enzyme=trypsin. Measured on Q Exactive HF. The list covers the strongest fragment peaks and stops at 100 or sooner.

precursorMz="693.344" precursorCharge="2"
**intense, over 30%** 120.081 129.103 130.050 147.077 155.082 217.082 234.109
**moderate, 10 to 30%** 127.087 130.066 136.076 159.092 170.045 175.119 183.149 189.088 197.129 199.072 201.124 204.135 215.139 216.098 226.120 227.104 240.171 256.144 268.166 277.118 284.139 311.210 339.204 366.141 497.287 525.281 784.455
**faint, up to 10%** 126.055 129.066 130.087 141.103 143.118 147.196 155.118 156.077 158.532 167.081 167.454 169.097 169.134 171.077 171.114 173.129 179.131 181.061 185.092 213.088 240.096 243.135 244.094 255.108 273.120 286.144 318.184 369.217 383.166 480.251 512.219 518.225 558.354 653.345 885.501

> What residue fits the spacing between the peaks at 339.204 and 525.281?
The step is 186.077; tryptophan (W) has residue mass 186.079 and matches it.

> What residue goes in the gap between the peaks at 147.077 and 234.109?
The spacing comes out at 87.032. That corresponds to serine (S), residue mass 87.032.

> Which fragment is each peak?
234.109 -> y2, 147.077 -> y1, 217.082 -> y2-17, 130.050 -> y1-17, 155.082 -> b2, 127.087 -> a2, 159.092 -> immonium W, 268.166 -> b3, 311.210 -> a4, 240.171 -> a3, 216.098 -> y2-18, 497.287 -> a5, 339.204 -> b4, 525.281 -> b5, 273.120 -> int(GNT), 653.345 -> b6, 255.108 -> int(GNT-18), 129.066 -> y1-18

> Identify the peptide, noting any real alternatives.
GPIAWQQGNTVSQ, almost certain

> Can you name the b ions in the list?
b2, b3, b4, b5 and b6.

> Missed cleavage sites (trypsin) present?
No missed cleavages.

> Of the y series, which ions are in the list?
y1 and y2.

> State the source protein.
Probable glucan 1,3-beta-glucosidase A (exgA, A1D4Q5, Neosartorya fischeri), residues 172 to 184 (not unique: other genes encoding it, 1).